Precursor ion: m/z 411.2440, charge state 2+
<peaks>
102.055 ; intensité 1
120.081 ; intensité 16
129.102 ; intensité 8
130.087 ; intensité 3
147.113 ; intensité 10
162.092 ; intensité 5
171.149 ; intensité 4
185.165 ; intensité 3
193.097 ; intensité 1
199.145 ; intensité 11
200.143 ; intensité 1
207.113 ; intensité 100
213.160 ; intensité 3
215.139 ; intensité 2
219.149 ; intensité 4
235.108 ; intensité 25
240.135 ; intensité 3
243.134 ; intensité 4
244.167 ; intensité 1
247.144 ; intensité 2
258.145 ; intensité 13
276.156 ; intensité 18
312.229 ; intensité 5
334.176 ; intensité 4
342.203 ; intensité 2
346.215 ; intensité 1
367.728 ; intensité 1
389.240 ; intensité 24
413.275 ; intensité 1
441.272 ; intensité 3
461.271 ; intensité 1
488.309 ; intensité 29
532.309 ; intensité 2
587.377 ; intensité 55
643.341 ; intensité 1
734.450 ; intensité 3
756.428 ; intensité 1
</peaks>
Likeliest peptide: SFVVIEK 0.99
Molecular formula: C39H64N8O11
Precursor error: +4.9 ppm
Source protein: Small ribosomal subunit protein uS17 (rps17, Q6LXE4)
Organism: Methanococcus maripaludis
Measured neutral mass: 820.473 Da
Identified fragments: 147.113 y1+, 276.156 y2+, 389.240 y3+, 488.309 y4+, 587.377 y5+, 734.450 y6+, 367.728 y6++, 235.108 b2+, 334.176 b3+, 129.102 y1-H2O+, 130.087 y1-NH3+, 258.145 y2-H2O+, 207.113 a2+, 171.149 int VV-CO, 185.165 int VI-CO, 199.145 int VV, 213.160 int VI, 215.139 int IE-CO, 219.149 int FV-CO, 243.134 int IE, 247.144 int FV, 312.229 int VVI, 342.203 int VIE, 346.215 int FVV, 441.272 int VVIE, 102.055 imm. E, 120.081 imm. F

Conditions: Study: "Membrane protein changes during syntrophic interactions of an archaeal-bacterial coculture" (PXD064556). The study's record names Nitratidesulfovibrio vulgaris str. Hildenborough and Methanococcus maripaludis S2. The sample: treatment: monoculture; material: whole cells; medium: CCMA medium, anaerobic, 37 °C; time: stationary phase. The digestion used trypsin. Acquisition details: instrument Orbitrap Exploris 480, fragmentation HCD.